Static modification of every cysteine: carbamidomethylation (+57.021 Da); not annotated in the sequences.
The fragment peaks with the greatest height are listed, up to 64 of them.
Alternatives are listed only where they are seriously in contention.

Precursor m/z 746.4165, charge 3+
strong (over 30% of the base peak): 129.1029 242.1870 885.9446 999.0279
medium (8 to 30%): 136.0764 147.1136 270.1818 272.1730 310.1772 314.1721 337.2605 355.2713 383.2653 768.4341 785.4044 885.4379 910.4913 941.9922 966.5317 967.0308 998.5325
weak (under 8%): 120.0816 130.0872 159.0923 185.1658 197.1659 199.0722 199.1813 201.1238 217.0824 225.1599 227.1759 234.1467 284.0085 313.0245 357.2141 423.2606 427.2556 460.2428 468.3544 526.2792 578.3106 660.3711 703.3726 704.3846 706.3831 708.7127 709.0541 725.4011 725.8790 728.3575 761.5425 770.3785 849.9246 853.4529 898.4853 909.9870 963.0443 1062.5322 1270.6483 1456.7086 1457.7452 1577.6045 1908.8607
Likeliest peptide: LKLIAELWDSGIKAEM(ox)LYK - 0.99
Modified residues: oxidation on M16
Molecular formula: C104H169N23O29S
Monoisotopic mass: 2236.2177 Da
Precursor mass error: +4.4 ppm
Matched intensity: 71%
Backbone bonds with an ion: 13 of 18
Protein's organism: Homo sapiens
Precursor neutral mass: 2236.228 Da
Order not fixed by the main ion series: L1-K2, S10-I12, A14-M16
Peak identities: y1 147.1136, y2 310.1772, y3 423.2606, y6 770.3785, y7 898.4853, y10^2 578.3106, y11 1270.6483, y12 1456.7086, y13^2 785.4044, y14^2 849.9246, y15^2 885.4379, y16^2 941.9922, y17^2 998.5325, b2 242.1870, b3 355.2713, b4 468.3544, y1-H2O 129.1029, y1-NH3 130.0872, y6-CH4SO 706.3831, y9-NH3^2 526.2792, y16-CH4SO^2 909.9870, y17-CH4SO^2 966.5317, b2-NH3 225.1599, b3-H2O 337.2605, internal IAE 314.1721, internal LIAE 427.2556, Y immonium 136.0764, W immonium 159.0923, y15^2 M+1 885.9446, y17-CH4SO^2 M+1 967.0308, y17^2 M+1 999.0279

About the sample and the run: The biological material was derived from Homo sapiens. Proteolysis was carried out with trypsin. Fragmentation was carried out by HCD.